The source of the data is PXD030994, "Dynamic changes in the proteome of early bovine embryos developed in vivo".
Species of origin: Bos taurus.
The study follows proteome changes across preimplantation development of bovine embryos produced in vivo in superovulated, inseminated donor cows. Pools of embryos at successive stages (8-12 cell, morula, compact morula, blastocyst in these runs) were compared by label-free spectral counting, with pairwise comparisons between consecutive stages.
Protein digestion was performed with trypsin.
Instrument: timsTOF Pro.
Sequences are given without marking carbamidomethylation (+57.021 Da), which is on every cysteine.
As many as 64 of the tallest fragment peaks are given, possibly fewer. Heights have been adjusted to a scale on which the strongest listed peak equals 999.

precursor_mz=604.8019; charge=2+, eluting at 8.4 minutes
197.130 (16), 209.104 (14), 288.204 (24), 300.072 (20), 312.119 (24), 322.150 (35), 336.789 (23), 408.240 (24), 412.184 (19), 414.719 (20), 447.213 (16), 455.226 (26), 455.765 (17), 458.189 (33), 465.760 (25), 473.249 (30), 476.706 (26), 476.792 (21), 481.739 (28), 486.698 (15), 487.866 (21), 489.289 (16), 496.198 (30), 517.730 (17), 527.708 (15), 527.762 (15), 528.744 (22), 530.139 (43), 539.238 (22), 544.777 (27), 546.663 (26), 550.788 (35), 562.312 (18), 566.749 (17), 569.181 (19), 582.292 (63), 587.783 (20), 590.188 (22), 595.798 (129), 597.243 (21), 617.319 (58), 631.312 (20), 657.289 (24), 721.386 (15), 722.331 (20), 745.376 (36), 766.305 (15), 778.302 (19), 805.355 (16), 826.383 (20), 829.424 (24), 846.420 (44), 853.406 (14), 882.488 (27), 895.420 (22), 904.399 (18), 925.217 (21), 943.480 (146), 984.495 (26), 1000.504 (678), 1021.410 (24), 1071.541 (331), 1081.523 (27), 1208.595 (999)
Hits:
#1 HAGPTQEAELR (0.99)
Elemental formula: C50H81N17O18 | Theoretical neutral mass: 1207.5945 Da | Mass error: -4.4 ppm | Intensity explained: 68% | Backbone bonds with an ion: 7 of 10 | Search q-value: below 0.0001 | Source protein: Ribosome biogenesis regulatory protein homolog (RRS1, Q2KIH4) | Protein positions: 52-62 | Protein's organism: Bos taurus | Observed mass: 1207.589 Da
Matched peaks: y2 +LR 288.204, y5 +EAE 617.319, y6 +Q 745.376, y7 +T 846.420, y8 +P 943.480, y9 +G 1000.504, y10 +A 1071.541, b2 +HA 209.104, y7-H2O 2+ 414.719, y10-NH3 2+ 527.762, p-H2O 2+ 595.798, p 1208.595, int. QEAE 458.189